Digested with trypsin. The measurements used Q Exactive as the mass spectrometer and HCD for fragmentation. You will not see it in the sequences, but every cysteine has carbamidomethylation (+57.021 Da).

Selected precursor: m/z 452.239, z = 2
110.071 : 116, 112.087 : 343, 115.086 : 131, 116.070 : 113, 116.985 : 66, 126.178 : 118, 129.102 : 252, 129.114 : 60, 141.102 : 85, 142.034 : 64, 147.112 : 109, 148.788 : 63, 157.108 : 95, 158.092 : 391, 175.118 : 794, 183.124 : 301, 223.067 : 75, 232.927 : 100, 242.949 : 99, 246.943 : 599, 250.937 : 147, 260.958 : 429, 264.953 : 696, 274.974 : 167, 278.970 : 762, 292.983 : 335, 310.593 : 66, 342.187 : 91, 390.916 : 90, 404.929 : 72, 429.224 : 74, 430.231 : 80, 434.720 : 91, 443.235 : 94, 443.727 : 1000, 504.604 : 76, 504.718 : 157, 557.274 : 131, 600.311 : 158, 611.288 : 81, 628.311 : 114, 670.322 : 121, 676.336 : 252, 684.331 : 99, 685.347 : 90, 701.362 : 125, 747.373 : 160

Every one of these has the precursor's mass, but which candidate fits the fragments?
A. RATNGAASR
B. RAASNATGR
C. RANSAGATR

The answer is C, RANSAGATR.

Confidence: firm
Peak labels:
112.09	immonium R-NH3
129.11	a(1)
157.11	y(1)-H2O
158.09	y(1)-NH3
175.12	y(1)
342.19	b(3)
429.22	b(4)
443.24	precursor-H2O++
443.73	precursor-NH3++
557.27	b(6)
611.29	b(7)-NH3
628.31	b(7)
676.34	y(7)
747.37	y(8)